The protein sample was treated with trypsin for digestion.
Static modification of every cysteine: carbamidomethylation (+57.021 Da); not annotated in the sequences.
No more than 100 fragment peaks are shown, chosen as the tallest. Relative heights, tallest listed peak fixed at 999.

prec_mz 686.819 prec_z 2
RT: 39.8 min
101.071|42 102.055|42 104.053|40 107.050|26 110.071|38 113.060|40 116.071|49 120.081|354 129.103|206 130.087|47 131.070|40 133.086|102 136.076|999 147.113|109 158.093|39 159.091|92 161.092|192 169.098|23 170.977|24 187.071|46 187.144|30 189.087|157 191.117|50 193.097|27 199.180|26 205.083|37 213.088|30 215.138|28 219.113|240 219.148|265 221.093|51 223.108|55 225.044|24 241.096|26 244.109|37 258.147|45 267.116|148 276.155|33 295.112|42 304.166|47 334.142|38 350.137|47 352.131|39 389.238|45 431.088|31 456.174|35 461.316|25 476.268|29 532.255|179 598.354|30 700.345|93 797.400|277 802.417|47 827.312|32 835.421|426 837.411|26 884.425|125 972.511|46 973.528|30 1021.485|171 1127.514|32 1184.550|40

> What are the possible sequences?
#1 TSYGEPDFSLEK (confidence 99%)

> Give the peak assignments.
136.076 imm(Y), 835.421 y7, 120.081 imm(F), 129.103 y1-H2O, 161.092 a2, 1021.485 y9, 189.087 b2, 147.113 y1, 221.093 int YG, 130.087 y1-NH3, 350.137 int YGE, 187.071 int GE, 258.147 y2-H2O, 389.238 y3, 102.055 imm(E), 1184.550 y10, 334.142 b3-H2O, 276.155 y2, 213.088 int PD, 476.268 y4, 193.097 int YG-CO

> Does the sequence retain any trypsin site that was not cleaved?
None present.

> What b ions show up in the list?
b2.

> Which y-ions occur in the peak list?
y1, y2, y3, y4, y7, y9 and y10.